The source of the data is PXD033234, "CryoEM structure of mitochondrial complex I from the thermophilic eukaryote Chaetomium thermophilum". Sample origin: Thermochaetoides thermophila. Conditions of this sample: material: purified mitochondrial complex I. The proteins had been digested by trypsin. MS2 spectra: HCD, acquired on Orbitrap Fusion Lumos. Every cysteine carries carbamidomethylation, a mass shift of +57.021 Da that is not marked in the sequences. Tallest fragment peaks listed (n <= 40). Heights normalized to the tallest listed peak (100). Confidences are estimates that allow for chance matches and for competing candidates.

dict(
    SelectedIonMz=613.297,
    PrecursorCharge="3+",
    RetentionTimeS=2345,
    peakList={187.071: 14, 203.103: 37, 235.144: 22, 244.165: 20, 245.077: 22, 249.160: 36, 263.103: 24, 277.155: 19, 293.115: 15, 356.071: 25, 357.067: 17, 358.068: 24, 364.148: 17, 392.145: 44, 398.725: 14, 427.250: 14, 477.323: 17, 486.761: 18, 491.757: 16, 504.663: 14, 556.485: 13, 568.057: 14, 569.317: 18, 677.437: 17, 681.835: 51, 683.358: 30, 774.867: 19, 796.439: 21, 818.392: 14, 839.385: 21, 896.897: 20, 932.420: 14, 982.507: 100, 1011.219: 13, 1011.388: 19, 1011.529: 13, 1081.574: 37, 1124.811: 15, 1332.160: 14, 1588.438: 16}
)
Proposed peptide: TTFDEYVGELNSGHLR
Match probability: 90%
Modifications: none
Organism: Chaetomium thermophilum
Residues whose order the peaks leave open: F3-Y6, G8-E9, S12-R16
Interpreted peaks:
m/z 569.317: y5
m/z 683.358: y6
m/z 796.439: y7
m/z 398.725: y7^2
m/z 982.507: y9
m/z 491.757: y9^2
m/z 1081.574: y10
m/z 818.392: y14^2
m/z 203.103: b2
m/z 364.148: TFD internal
m/z 392.145: FDE internal